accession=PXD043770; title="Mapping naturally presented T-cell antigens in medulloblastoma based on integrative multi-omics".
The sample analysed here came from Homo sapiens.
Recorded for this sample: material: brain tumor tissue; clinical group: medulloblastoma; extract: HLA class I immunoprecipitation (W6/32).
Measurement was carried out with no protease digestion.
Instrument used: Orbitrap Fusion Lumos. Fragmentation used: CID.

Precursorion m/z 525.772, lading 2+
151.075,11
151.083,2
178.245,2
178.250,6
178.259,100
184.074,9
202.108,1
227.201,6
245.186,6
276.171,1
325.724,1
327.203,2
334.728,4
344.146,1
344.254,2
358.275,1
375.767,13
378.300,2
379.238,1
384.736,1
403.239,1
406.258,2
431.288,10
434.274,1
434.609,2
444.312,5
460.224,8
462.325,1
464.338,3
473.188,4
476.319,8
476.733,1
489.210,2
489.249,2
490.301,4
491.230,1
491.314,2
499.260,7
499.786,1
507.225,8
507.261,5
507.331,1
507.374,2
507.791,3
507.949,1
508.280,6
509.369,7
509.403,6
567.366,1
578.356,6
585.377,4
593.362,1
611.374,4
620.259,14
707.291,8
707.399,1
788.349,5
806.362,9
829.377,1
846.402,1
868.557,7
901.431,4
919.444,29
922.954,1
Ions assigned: 919.44 -> b8; 620.26 -> b5; 431.29 -> y4; 806.36 -> b7; 707.29 -> b6; 245.19 -> y2; 578.36 -> y5; 788.35 -> b7-18; 901.43 -> b8-18; 473.19 -> b4; 344.25 -> y3; 707.40 -> y6; 344.15 -> b3
Proposed peptides:
- DEVEFSVIL [99%]
Chemical formula: C48H75N9O17
Calculated monoisotopic mass: 1049.5281 Da
Backbone bonds with an ion: 6 of 8
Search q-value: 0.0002
Order not fixed by the main ion series: D1-V3